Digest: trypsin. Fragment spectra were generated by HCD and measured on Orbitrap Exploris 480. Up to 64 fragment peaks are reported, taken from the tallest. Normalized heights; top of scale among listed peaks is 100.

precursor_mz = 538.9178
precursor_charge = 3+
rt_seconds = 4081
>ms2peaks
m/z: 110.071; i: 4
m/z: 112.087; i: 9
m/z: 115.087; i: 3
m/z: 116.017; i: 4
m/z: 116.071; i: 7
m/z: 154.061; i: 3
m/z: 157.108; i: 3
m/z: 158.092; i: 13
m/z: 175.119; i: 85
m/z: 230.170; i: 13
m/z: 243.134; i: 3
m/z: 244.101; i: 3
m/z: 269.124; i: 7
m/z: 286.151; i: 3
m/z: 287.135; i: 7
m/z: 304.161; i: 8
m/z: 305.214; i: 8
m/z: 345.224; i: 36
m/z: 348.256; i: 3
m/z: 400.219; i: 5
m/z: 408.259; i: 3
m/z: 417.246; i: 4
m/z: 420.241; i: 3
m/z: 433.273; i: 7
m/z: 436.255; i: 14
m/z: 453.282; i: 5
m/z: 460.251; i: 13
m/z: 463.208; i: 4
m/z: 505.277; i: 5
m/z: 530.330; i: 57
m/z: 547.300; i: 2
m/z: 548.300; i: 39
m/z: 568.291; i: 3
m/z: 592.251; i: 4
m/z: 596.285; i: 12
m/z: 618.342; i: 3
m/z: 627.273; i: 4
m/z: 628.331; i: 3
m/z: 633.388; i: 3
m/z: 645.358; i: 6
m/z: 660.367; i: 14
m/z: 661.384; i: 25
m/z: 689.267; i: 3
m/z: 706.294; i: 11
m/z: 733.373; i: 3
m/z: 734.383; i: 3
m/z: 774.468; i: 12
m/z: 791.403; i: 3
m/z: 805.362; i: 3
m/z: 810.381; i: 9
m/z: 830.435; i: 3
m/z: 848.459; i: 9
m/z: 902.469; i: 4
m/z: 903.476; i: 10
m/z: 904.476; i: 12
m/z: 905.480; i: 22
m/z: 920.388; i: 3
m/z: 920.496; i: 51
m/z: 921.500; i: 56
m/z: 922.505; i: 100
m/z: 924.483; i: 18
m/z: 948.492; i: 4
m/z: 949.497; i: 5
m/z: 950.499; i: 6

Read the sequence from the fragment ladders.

The precursor at m/z 538.9178, charge 3+, has a neutral mass of 1613.732 Da.

The y ladder begins at 19.018 (water plus a proton) and is read from the C-terminus:
y1 175.119: +156.101 = R
y3 463.208: +288.089 = possibly C(+57.02) + Q
y4 592.251: +129.043 = E
y5 706.294: +114.043 = N
y6 805.362: +99.068 = V
y7 920.388: +115.026 = D
From the final y ion to the whole peptide (MH+): 694.35 = an open gap

Start at 1.007 (a proton) and follow the b series from the N-terminus:
b1 436.255: +435.248 = M with the terminal +304.21
b2 596.285: +160.030 = C(+57.02)
b4 810.381: +214.096 = possibly D + V

The complement of y 920.388 lies 99.07 from b 596.285: V

Result: [TMTpro]-MC[Carbamidomethyl]VDVNE{288.089}R, incomplete where a mass is shown.

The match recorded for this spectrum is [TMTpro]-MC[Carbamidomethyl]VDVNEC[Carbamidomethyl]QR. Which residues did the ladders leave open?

C[Carbamidomethyl]Q accounts for the 288.089 gap (calc. 288.089).
Peptide mass: 1613.728 Da (calculated).

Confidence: confident, 99%
Labelled peaks:
* 175.119 = y1 +R
* 463.208 = y3 +C[Carbamidomethyl]Q
* 592.251 = y4 +E
* 706.294 = y5 +N
* 805.362 = y6 +V
* 920.388 = y7 +D
* 436.255 = b1 +[TMTpro]-M
* 596.285 = b2 +C[Carbamidomethyl]
* 810.381 = b4 +VD
* 157.108 = y1-H2O
* 158.092 = y1-NH3
* 286.151 = y2-NH3
* 689.267 = y5-NH3
* 408.259 = a1
* 568.291 = a2
* 112.087 = Imm-R-NH3
* 305.214 = cleaved tag